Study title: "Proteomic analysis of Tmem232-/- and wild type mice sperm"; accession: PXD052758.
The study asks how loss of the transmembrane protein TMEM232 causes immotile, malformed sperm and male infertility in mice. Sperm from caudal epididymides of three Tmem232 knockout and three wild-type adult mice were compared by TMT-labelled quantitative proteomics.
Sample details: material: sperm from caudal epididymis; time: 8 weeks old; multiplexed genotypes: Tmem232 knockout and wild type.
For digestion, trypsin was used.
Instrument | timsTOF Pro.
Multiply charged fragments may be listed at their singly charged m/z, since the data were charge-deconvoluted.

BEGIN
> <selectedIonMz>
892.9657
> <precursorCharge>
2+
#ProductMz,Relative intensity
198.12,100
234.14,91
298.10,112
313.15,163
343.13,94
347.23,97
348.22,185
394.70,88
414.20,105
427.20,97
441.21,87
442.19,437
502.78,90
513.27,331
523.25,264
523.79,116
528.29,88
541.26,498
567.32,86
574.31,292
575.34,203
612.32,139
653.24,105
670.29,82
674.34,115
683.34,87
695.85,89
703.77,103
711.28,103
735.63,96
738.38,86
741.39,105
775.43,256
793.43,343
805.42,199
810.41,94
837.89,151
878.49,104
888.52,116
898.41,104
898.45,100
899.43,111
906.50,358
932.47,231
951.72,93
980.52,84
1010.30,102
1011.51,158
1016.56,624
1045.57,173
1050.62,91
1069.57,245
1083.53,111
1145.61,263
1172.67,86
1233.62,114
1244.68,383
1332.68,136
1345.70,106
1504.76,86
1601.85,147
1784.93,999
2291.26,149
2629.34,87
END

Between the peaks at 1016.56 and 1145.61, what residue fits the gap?
A difference of 129.05 is observed; it matches glutamate (E), residue mass 129.04.

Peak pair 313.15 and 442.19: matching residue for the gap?
It works out to 129.04, which fits glutamate (E) (residue mass 129.04).

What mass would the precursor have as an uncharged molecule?
1783.917 Da, i.e. (m/z − 1.00728) × 2.

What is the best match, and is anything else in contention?
SPQEVVEELAQDILSK (99%)

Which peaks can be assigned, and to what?
1784.93: p, 1016.56: y9, 541.26: b5, 442.19: b4, 1244.68: y11, 513.27: a5, 523.25: b5-H2O, 1145.61: y10, 575.34: y5, 313.15: b3, 1011.51: b9, 414.20: a4, 898.41: b8, 347.23: y3

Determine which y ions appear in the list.
y3, y5, y9, y10 and y11.

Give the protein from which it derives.
Dynein axonemal heavy chain 3 (Dnah3, Q8BW94), residues 3802 to 3817.